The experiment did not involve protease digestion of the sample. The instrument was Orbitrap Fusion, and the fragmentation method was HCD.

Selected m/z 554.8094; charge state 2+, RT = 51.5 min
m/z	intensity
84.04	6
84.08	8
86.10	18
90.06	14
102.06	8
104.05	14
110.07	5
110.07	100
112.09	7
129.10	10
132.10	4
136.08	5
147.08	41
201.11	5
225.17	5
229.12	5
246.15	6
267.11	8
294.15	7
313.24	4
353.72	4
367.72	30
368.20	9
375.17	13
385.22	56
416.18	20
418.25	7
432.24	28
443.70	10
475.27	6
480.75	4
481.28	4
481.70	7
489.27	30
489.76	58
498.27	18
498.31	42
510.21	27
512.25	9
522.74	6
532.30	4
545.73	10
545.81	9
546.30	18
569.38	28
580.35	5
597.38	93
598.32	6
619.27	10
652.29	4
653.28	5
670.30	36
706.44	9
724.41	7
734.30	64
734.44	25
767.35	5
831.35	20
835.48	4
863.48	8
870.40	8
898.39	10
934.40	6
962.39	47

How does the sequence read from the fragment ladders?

The precursor, m/z 554.8094 with charge state 2+, has neutral mass 1107.604 Da.

Take water plus a proton (19.018) as the start and read the y series from the C-terminus:
y1 132.10: +113.08 = L/I
y2 246.15: +114.05 = N
y4 512.25: +266.10 = tentatively E + H, order unknown
y6 724.41: +212.16 = tentatively L/I + V, order unknown
What is left from the last y ion to MH+: 384.20 = residues left unassigned

b ladder as read from the N-terminus, with a proton (1.007) as the base:
b? 385.22: +384.21 = residues left unassigned
b? 498.31: +113.09 = L/I
b? 597.38: +99.07 = V
b? 734.44: +137.06 = H
b? 863.48: +129.04 = E
The whole peptide (MH+ - H2O) lies 227.12 above the last b ion, matching tentatively A + R, or L/I + N, or Q + V, order unknown

Combined: [gap 384.21]LVHENL. These steps give only the mass of each gap. Each L may be isoleucine.

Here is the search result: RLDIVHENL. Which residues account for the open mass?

384.21 = RLD (calculated 384.212)
Calculated mass 1107.604 Da; observed 1107.604 Da.

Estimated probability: 99%
Fragment matches: 132.10 y(1), 246.15 y(2), 512.25 y(4), 724.41 y(6), 385.22 b(3), 498.31 b(4), 597.38 b(5), 734.44 b(6), 367.72 b(6)(2+), 863.48 b(7), 432.24 b(7)(2+), 489.27 b(8)(2+), 229.12 y(2)-17, 368.20 b(3)-17, 481.28 b(4)-17, 580.35 b(5)-17, 480.75 b(8)-17(2+), 569.38 a(5), 706.44 a(6), 835.48 a(7), 545.81 prec-18(2+), 546.30 prec-17(2+), 267.11 int. HE, 84.04 imm. E-18, 86.10 imm. L/I, 102.06 imm. E, 110.07 imm. H, 112.09 imm. R-17
Likely also present: RM[Oxidation]WEDPMGA/2 at m/z 554.73, with 90.06 y(1), 147.08 y(2), 375.17 y(4), 619.27 b(4), 734.30 b(5), 831.35 b(6), 962.39 b(7)